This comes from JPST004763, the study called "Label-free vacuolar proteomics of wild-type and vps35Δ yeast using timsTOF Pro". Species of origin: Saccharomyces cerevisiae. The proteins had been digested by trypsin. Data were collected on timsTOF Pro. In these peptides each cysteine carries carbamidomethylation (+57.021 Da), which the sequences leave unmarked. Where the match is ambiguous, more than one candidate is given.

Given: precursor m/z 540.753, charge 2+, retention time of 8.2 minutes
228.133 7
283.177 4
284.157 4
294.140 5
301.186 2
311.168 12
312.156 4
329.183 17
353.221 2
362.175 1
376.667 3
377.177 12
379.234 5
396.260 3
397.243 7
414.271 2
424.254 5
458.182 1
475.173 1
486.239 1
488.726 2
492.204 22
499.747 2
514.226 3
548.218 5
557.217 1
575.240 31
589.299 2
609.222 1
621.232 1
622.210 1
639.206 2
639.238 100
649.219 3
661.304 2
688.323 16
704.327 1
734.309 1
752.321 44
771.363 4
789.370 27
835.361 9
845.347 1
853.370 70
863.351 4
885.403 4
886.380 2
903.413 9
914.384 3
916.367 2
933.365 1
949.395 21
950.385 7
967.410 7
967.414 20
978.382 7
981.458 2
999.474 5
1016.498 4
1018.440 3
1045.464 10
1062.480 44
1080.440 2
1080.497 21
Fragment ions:
ion	m/z
b2	228.13
a3	301.19
b3-H2O	311.17
b3-NH3	312.16
b3	329.18
internal-TIM(ox)	362.18
y6++	376.67
y3	377.18
b4-H2O	424.25
y4-NH3	475.17
y4	492.20
y5-CH4SO	575.24
b5	589.30
y5-H2O	621.23
y5-NH3	622.21
y5	639.24
y6-CH4SO	688.32
b6	704.33
y6-H2O	734.31
y6	752.32
y7-CH4SO	789.37
y7-H2O	835.36
y7	853.37
y8-CH4SO	903.41
y8-H2O	949.40
y8-NH3	950.39
y8	967.41
parent	1080.50
Likeliest peptide: LNTIM(ox)DSDR (confidence 99%)
Calculated monoisotopic mass: 1079.4917 Da | Cleavages seen: 6 of 8 | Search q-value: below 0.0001 | From protein: Metal resistance protein YCF1 (YCF1, P39109) | Protein's organism: Saccharomyces cerevisiae | Observed mass: 1079.491 Da | Order not fixed by the main ion series: S7-R9